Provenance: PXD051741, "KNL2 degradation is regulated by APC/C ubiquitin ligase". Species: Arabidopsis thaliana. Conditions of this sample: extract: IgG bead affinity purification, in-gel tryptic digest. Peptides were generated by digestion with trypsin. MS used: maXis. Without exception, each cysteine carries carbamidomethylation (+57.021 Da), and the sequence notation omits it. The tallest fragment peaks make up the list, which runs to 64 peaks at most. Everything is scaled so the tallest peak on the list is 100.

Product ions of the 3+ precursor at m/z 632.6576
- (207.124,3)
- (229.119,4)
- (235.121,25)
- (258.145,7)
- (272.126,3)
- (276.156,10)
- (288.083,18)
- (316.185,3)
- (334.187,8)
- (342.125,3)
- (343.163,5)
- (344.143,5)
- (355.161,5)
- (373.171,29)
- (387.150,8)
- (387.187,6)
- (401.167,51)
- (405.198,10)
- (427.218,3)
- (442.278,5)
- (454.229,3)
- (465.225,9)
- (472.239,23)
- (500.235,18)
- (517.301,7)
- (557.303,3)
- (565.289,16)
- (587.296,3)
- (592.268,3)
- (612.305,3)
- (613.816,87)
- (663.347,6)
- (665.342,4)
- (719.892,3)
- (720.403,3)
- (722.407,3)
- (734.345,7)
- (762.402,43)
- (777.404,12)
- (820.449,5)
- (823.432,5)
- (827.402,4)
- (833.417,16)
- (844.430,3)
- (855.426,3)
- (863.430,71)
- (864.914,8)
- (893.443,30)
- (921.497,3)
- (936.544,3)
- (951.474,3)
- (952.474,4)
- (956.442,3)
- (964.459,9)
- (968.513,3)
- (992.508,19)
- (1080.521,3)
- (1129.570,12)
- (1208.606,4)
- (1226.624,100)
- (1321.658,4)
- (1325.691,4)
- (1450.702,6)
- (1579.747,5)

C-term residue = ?
Lysine (K)

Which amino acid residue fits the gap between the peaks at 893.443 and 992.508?
A residue mass of 99.068, that of valine (V), matches the observed gap of 99.065.

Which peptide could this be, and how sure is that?
AVGDDIVPHVMPFIEEK (99%)

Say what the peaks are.
internal PH-CO at 207.12; internal DI at 229.12; internal PH at 235.12; y(2)-H2O at 258.15; internal VGD at 272.13; y(2) at 276.16; internal GDD at 288.08; internal VPH at 334.19; b(4) at 343.16; internal DDI at 344.14; internal VGDD at 387.15; y(3)-H2O at 387.19; internal GDDI at 401.17; y(3) at 405.20; internal PHVM at 465.23; y(9)^2 at 565.29; y(10)^2 at 613.82; y(11)^2 at 663.35; y(12)^2 at 719.89; y(6) at 762.40; y(13)^2 at 777.40; y(15)^2 at 863.43; y(7) at 893.44; y(8) at 992.51; y(9) at 1129.57; y(10)-H2O at 1208.61; y(10) at 1226.62; y(11) at 1325.69

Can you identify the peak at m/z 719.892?
m/z 719.892 is identified as y(12)^2, representing the last 12 residues (IVPHVMPFIEEK), charge 2+.

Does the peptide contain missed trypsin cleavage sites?
No.

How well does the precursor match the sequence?
The deviation from the calculated m/z of 632.6572 is +0.6 ppm.

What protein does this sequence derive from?
Importin subunit beta-1 (KPNB1, Q9FJD4), residues 359 to 375.